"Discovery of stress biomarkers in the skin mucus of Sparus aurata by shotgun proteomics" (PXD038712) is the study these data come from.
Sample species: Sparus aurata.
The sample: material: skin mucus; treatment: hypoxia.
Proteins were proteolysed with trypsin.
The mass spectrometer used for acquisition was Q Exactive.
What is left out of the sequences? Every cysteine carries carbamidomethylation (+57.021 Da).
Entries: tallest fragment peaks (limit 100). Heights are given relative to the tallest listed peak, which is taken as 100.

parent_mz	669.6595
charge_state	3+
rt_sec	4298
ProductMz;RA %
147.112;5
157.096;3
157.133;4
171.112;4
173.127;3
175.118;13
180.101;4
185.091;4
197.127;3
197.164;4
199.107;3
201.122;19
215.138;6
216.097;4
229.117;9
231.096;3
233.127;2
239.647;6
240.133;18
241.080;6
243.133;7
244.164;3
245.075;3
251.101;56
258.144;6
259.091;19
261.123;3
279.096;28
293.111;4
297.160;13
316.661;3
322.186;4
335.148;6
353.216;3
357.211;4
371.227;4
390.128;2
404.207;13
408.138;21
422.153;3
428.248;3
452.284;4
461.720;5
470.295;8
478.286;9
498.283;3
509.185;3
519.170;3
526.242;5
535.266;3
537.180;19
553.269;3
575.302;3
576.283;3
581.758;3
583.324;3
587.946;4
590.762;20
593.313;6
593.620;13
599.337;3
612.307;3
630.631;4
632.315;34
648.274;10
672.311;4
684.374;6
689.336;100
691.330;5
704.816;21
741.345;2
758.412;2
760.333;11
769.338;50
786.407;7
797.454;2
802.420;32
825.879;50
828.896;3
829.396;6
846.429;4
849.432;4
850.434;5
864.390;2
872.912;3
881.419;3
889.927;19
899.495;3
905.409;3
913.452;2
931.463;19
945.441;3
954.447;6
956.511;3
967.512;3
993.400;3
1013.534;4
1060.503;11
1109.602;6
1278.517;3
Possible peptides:
1) VEKIEIDEEDVDDRFR, 0.99
Mods: none | Intensity explained: 38% | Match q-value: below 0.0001 | Protein match: Calpain-2 catalytic subunit (CAPN2, A0A671TFU1) | Location: 517-532 | Measured neutral mass: 2005.957 Da | Residues the ladder does not order: V11-D12
What each peak is: 175.118 y1, 201.122 a2, 229.117 b2, 239.647 y3(2+), 297.160 y4(2+), 322.186 y2, 353.216 int EKI-H2O, 357.211 b3, 371.227 int EKI, 404.207 y6(2+), 452.284 b4-H2O, 461.720 y7(2+), 470.295 b4, 478.286 y3, 526.242 y8(2+), 575.302 y4-H2O, 576.283 y4-NH3, 581.758 y9-H2O(2+), 590.762 y9(2+), 593.313 y4, 593.620 y14(3+), 599.337 b5, 648.274 y10(2+), 704.816 y11(2+), 760.333 y12-H2O(2+), 769.338 y12(2+), 825.879 y13(2+), 881.419 y14-NH3(2+), 889.927 y14(2+), 905.409 y7-NH3, 945.441 y15-H2O(2+), 954.447 y15(2+), 1278.517 y10-NH3